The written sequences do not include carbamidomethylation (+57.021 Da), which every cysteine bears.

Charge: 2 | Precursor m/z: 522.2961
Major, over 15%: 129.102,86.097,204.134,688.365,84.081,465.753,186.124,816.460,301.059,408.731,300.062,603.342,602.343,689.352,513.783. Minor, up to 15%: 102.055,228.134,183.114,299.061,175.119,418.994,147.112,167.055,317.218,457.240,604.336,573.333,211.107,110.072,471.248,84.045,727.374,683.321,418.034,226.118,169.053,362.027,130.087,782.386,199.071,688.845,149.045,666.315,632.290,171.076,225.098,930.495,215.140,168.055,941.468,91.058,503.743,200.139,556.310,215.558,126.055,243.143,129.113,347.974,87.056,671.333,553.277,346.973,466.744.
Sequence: LNKDQQIGK
Match confidence: very high
Modifications: none; Formula: C44H78N14O15; Calculated mass: 1042.5771 Da; Precursor error: +0.5 ppm; Bonds covered: 7 of 8; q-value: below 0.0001; Organism: Nasonia vitripennis; Precursor neutral mass: 1042.578 Da; Stretches of unproven order: none
Annotation: 84.045 imm Q-NH3 | 84.081 imm K-NH3 | 86.097 imm L/I | 87.056 imm N | 129.102 y1-H2O+ | 130.087 y1-NH3+ | 147.112 y1+ | 186.124 y2-H2O+ | 200.139 a2+ | 204.134 y2+ | 211.107 b2-NH3+ | 228.134 b2+ | 243.143 int(NK) | 317.218 y3+ | 408.731 y7++ | 457.240 y8-NH3++ | 465.753 y8++ | 471.248 b4+ | 513.783 prec-NH3++ | 556.310 y5-NH3+ | 573.333 y5+ | 671.333 y6-NH3+ | 688.365 y6+ | 727.374 b6+ | 816.460 y7+ | 930.495 y8+

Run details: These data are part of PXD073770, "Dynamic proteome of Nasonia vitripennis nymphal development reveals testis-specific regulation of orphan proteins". Derived from Nasonia vitripennis. Cleaved with trypsin. For these measurements the instrument was Q Exactive HF.